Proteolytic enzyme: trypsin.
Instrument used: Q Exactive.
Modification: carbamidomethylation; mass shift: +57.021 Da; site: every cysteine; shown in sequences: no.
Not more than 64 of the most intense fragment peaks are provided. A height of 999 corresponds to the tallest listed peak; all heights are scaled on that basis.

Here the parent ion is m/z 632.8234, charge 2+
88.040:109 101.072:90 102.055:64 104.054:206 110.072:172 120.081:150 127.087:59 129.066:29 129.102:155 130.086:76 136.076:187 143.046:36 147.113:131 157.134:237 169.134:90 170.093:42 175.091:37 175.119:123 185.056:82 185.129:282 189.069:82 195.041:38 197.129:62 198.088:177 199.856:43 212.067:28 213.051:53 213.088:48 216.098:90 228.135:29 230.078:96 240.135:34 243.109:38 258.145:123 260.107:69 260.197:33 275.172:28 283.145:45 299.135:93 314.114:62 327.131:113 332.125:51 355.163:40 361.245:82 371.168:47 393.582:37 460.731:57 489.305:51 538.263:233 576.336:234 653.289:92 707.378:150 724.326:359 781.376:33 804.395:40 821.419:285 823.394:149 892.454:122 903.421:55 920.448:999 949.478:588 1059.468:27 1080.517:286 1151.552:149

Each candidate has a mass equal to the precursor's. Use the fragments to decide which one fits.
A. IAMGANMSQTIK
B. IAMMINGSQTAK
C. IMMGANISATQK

The answer is A, IAMGANMSQTIK. b and y ions matched to peaks: 12 for A, 5 for B and 3 for C.

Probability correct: 99%
What each peak is:
m/z 949.478: y9
m/z 1080.517: y10
m/z 821.419: y7
m/z 185.129: b2
m/z 157.134: a2
m/z 576.336: y5
m/z 104.054: immonium M
m/z 129.102: y1-H2O
m/z 707.378: y6
m/z 1151.552: y11
m/z 147.113: y1
m/z 892.454: y8
m/z 101.072: immonium Q
m/z 361.245: y3
m/z 130.086: y1-NH3
m/z 260.107: int. AMG
m/z 489.305: y4
m/z 804.395: y7-NH3
m/z 243.109: int. GAN
m/z 260.197: y2
Probably mixed in: GGTEPVADFTDR [z=2] - y1 175.119, b3 216.098, y4 538.263, y5 653.289, y6 724.326, y7 823.394, y8 920.448